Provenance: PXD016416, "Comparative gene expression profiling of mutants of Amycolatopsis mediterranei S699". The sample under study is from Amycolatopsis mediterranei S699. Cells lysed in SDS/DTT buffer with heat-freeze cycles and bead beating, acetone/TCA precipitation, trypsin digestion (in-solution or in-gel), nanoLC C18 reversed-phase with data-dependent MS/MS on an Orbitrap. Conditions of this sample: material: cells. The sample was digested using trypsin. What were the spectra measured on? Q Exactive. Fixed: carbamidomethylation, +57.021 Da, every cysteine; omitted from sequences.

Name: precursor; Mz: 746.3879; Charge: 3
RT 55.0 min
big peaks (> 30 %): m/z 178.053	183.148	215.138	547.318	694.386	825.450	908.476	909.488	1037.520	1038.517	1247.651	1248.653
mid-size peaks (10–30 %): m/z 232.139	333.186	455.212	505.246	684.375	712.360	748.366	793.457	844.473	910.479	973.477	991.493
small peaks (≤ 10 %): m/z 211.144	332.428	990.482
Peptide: ELDKPFLM(ox)PIEDVFTITGR
Reliability: 0.90
Modifications: oxidation on M8
Calculated monoisotopic mass: 2236.1450 Da
Precursor error: -1.4 ppm
Share of listed intensity explained: 70%
Bonds covered: 8 of 18
Protein: Elongation factor Tu (tuf, A0A9R0NR97)
Protein's organism: Amycolatopsis mediterranei
Annotation:
mz,ion
183.148,int PI-CO
1038.517,y9 iso1
694.386,y6
1037.520,y9
1247.651,y11
908.476,y8
547.318,y5
215.138,a2
825.450,b7-H2O
455.212,int PIED
505.246,int PFLM(ox)
793.457,y7
973.477,b8-NH3
333.186,y3
712.360,b6-H2O
232.139,y2
211.144,int PI
990.482,b8